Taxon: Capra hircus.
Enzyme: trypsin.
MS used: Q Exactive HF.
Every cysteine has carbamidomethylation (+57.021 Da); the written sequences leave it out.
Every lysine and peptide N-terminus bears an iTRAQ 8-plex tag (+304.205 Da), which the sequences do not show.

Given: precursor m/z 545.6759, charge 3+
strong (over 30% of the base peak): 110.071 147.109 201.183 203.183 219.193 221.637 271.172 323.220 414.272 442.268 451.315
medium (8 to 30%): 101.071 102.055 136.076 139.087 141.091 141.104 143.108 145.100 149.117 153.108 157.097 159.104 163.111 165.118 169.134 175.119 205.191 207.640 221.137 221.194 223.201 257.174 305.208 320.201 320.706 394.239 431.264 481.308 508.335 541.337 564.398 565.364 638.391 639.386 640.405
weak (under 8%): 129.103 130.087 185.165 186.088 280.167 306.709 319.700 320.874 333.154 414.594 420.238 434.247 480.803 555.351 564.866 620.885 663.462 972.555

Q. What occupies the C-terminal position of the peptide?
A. Lysine [K].

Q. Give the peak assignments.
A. y1 = 451.315, y2 = 564.398, y3 = 663.462, b1 = 442.268, b1(2+) = 221.637, b2 = 541.337, b2(2+) = 271.172, b3 = 640.405, b3(2+) = 320.706, b4(2+) = 394.239, b6 = 972.555, a1 = 414.272, internal GQ = 186.088, internal FGQ = 333.154, imm. Q = 101.071, imm. H = 110.071, intact tag = 305.208

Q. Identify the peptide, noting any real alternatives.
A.
- HVVFGQVIK (high)

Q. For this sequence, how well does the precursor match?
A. Computed m/z 545.6782, giving -4.3 ppm error.

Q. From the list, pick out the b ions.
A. b1, b2, b3, b4 and b6.

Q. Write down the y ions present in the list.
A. y1, y2 and y3.